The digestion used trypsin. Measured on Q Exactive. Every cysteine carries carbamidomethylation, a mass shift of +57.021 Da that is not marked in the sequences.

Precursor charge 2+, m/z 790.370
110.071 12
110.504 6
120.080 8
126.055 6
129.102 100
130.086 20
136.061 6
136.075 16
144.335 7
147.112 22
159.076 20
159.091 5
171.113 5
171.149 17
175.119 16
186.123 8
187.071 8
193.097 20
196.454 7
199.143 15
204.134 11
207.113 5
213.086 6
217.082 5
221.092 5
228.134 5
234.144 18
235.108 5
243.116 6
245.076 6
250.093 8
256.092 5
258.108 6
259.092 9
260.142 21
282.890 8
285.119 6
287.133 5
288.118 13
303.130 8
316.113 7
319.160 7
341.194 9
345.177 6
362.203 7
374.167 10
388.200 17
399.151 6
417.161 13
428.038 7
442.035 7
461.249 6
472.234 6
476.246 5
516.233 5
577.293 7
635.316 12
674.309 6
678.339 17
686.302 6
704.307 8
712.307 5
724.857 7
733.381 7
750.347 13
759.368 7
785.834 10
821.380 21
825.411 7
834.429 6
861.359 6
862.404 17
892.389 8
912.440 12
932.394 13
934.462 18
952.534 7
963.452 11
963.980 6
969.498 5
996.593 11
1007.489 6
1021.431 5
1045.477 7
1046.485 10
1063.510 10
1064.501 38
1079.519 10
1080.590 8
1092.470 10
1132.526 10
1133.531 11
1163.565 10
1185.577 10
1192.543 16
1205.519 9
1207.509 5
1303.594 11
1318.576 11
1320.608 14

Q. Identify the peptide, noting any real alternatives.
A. MKQEELADCLQSK
Posterior probability: 90%

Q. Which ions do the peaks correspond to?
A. {"129.102": "y1-H2O", "147.112": "y1", "260.142": "b2", "821.380": "y7", "130.086": "y1-NH3", "234.144": "y2", "934.462": "y8", "388.200": "b3", "1192.543": "y10", "1320.608": "y11", "750.347": "y6", "635.316": "y5", "1046.485": "y9-NH3", "1063.510": "y9", "724.857": "y12(2+)", "362.203": "y3", "759.368": "b6", "243.116": "b2-NH3", "345.177": "y3-NH3"}

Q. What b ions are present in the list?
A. b2, b3 and b6.